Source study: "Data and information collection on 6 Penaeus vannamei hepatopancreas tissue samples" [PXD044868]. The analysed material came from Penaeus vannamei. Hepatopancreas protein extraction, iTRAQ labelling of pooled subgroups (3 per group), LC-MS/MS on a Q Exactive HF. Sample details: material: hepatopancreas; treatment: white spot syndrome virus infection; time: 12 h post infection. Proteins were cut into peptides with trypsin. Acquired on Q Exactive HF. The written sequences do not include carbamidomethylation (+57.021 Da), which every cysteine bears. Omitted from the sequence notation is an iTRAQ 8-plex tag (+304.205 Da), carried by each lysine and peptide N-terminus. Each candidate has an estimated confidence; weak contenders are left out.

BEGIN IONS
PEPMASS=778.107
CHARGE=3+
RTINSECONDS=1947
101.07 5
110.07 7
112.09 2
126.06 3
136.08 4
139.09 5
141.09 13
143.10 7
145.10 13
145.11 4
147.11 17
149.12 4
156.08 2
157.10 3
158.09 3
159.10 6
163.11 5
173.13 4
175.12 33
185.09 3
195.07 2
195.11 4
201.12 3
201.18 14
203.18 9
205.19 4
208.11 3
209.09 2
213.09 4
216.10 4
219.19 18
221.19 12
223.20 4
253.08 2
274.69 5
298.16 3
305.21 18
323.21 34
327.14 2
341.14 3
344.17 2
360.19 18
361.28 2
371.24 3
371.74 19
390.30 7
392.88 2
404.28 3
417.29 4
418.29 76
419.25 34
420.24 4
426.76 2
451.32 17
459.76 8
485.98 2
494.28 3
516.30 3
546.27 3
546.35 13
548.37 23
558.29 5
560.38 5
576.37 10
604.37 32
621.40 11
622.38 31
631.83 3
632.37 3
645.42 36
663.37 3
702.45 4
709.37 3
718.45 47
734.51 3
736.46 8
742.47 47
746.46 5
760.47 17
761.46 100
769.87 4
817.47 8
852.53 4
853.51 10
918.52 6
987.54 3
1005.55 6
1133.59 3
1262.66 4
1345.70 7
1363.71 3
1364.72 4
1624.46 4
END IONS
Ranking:
- IQVGDTSQETVQPPPK (prob. 99%)
Elemental formula: C88[13C]14H170N26[15N]2O33; Matched intensity: 34%; Protein match: non-specific serine/threonine protein kinase (C7M84_008884, A0A3R7MC99)
Peak labels:
  451.32 y1
  548.37 y2
  274.69 y2^2+
  323.21 y3^2+
  742.47 y4
  371.74 y4^2+
  418.29 b1
  546.35 b2
  645.42 b3
  702.45 b4
  817.47 b5
  918.52 b6
  1005.55 b7
  1262.66 b9
  1363.71 b10
  853.51 y5-NH3
  987.54 b7-H2O
  1345.70 b10-H2O
  390.30 a1
  101.07 imm Q
  1364.72 b10 13C